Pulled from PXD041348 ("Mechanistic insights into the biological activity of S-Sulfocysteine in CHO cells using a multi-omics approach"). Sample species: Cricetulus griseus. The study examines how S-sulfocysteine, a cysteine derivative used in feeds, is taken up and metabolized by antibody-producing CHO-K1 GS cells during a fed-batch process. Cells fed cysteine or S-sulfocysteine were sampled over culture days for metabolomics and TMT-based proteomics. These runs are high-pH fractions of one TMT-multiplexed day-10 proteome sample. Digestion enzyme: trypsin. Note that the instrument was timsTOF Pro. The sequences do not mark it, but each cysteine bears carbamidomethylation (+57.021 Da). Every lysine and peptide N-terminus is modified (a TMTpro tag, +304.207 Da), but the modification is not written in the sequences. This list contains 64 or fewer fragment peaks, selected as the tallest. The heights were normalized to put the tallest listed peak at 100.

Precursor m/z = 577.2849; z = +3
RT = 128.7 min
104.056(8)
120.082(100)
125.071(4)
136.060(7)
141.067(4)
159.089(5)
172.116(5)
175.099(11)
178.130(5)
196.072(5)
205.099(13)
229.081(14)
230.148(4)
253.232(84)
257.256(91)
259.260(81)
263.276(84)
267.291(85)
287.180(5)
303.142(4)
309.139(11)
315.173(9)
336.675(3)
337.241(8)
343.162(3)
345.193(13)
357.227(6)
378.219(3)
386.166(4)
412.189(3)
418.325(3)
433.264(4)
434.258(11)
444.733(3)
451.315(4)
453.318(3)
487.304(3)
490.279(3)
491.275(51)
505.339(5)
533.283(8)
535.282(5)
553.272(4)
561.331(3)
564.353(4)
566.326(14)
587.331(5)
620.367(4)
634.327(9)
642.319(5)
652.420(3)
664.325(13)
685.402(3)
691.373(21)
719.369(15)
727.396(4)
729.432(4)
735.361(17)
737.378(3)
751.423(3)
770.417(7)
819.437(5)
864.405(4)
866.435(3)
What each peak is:
  533.283 y4
  664.325 y5 +M
  735.361 y6 +A
  864.405 y7 +E
  434.258 b1 +E
  491.275 b2 +G
  719.369 b4 +PM
  866.435 b5 +F
  691.373 a4
  120.082 F immonium
Ranking: {"EGPMFEAMIMNR": 0.99}
Formula: C68[13C]7H121N17[15N]2O21S3; Calculated mass: 1728.8322 Da; Bond coverage: 7 of 11; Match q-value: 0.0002; Residues the ladder does not order: P3-M4, I9-R12